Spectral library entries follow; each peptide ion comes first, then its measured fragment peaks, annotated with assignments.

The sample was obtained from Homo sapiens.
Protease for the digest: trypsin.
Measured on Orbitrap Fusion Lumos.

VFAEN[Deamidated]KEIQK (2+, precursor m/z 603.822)
960.503: 33.11 "y8+";
948.465: 8.23;
909.466: 6.18;
896.443: 6.29;
889.468: 14.77 "y7+";
871.458: 5.76 "y7-H2O+";
833.423: 5.49;
791.395: 24.20;
783.384: 8.21;
782.885: 5.97;
780.429: 5.69;
773.376: 5.78;
762.397: 7.32;
760.424: 23.36 "y6+";
743.390: 7.87 "y6-NH3+";
742.367: 6.36;
701.376: 7.07;
700.379: 7.07;
686.334: 6.52;
659.328: 13.44;
645.408: 8.48;
595.794: 5.92;
594.811: 15.79;
594.301: 5.61;
591.286: 11.88;
588.303: 5.77;
586.296: 11.21;
585.294: 6.69;
562.289: 5.91;
554.291: 14.87 "y9++";
517.305: 7.36 "y4+";
490.277: 5.74;
488.282: 12.87;
480.757: 7.10 "y8++";
460.243: 6.58;
409.233: 6.86;
344.164: 5.53;
318.184: 7.48 "b3+";
316.116: 7.40 "int(AEN[Deamidated])";
288.204: 7.56;
272.172: 19.37;
258.146: 12.29 "y2-NH3+";
247.145: 33.84 "b2+";
240.135: 7.99;
234.644: 6.48;
230.079: 5.51;
226.119: 7.63;
219.150: 50.98 "a2+";
219.115: 7.79;
201.124: 13.76;
199.109: 6.11;
191.119: 7.46;
186.088: 7.14;
175.120: 54.05;
173.093: 8.80;
169.062: 7.27;
155.082: 7.93;
147.113: 28.69 "y1+";
136.076: 15.90;
130.087: 17.78 "y1-NH3+";
129.103: 100.00 "y1-H2O+";
129.067: 5.53;
120.081: 51.04 "imm. F";
110.072: 21.64
Confidence in the match: 95%